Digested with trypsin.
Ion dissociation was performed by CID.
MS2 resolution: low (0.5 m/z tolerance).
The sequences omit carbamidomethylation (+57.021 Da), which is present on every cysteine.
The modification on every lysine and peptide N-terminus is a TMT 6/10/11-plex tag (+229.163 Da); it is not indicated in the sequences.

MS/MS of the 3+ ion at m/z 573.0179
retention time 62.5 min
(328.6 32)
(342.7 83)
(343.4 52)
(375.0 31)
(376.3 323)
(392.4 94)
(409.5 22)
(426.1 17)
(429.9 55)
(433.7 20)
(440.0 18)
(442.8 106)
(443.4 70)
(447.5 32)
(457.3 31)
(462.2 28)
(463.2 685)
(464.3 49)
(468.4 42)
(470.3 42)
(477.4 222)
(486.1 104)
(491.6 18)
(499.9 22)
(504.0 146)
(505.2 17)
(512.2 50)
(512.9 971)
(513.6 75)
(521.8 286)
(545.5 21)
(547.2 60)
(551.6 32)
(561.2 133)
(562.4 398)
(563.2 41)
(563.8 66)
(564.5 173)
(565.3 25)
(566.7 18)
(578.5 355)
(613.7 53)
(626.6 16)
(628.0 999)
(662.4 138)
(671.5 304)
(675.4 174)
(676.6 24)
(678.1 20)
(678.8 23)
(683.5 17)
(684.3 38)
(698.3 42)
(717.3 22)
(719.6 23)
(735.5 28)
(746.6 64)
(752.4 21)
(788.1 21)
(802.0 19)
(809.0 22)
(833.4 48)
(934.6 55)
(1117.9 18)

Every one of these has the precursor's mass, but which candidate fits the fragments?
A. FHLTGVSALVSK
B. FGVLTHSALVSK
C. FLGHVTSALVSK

C fits best. The matched b and y ions number 13 for A, 12 for B and 17 for C.

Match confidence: 0.99
Annotated peaks: [(376.3, "y1 +K"), (463.2, "y2 +S"), (562.4, "y3 +V"), (675.4, "y4 +L"), (746.6, "y5 +A"), (833.4, "y6 +S"), (934.6, "y7 +T"), (342.7, "b4 2+"), (392.4, "b5 2+ +V"), (442.8, "b6 2+ +T"), (486.1, "b7 2+ +S"), (521.8, "b8 2+ +A"), (578.5, "b9 2+ +L"), (628.0, "b10 2+ +V"), (671.5, "b11 2+ +S"), (477.4, "b7-H2O 2+"), (512.9, "b8-H2O 2+"), (462.2, "a2"), (464.3, "y2 isotope"), (563.2, "y3 isotope"), (676.6, "y4 isotope")]